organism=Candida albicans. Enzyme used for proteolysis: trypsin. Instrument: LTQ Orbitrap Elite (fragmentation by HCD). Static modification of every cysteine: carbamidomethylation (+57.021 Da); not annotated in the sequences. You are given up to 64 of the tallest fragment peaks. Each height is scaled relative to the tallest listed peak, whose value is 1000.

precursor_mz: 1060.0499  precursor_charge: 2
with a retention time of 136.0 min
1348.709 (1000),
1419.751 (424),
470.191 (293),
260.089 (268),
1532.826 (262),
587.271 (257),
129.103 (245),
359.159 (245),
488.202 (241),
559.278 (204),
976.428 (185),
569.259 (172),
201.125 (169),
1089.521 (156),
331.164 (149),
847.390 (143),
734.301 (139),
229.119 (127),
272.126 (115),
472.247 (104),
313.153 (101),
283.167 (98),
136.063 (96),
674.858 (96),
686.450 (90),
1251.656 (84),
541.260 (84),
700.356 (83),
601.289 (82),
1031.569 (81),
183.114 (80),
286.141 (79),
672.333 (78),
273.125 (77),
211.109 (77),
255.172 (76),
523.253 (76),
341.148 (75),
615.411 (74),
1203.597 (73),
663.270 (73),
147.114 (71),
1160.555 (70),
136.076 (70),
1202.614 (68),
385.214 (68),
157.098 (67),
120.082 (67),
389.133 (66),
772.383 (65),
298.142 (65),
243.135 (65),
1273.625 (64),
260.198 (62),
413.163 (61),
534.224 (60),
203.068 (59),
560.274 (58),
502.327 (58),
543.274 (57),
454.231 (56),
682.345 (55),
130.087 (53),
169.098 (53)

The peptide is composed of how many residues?
Number of residues: 20.

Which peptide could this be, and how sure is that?
- EVSDGVIAPGYSEEALELLK [confident, 99%]

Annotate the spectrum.
1348.709 [y12+], 1419.751 [y13+], 470.191 [b5-H2O+], 260.089 [SDG internal], 1532.826 [y14+], 587.271 [b6+], 129.103 [y1-H2O+], 359.159 [VSDG internal], 488.202 [b5+], 559.278 [a6+], 569.259 [b6-H2O+], 201.125 [a2+], 229.119 [b2+], 272.126 [DGV internal], 674.858 [y12++], 686.450 [y6+], 1251.656 [y11+], 700.356 [b7+], 1031.569 [y9+], 211.109 [b2-H2O+], 615.411 [y5+], 663.270 [PGYSEE internal], 147.114 [y1+], 136.076 [imm(Y)], 157.098 [GV internal], 298.142 [b3-H2O+], 243.135 [LE internal], 260.198 [y2+], 534.224 [PGYSE internal], 203.068 [SD internal], 502.327 [y4+], 682.345 [b7-H2O+], 130.087 [y1-NH3+], 169.098 [AP internal]

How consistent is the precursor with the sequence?
+5.7 ppm, based on a calculated m/z of 1060.0439.

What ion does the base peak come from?
m/z 1348.709 is due to y12+, that is, the last 12 residues (PGYSEEALELLK), charge 1+.

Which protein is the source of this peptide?
Bifunctional phosphoribosylaminoimidazolecarboxamide formyltransferase/IMP cyclohydrolase (ADE17, Q5A6R2), residues 335 to 354.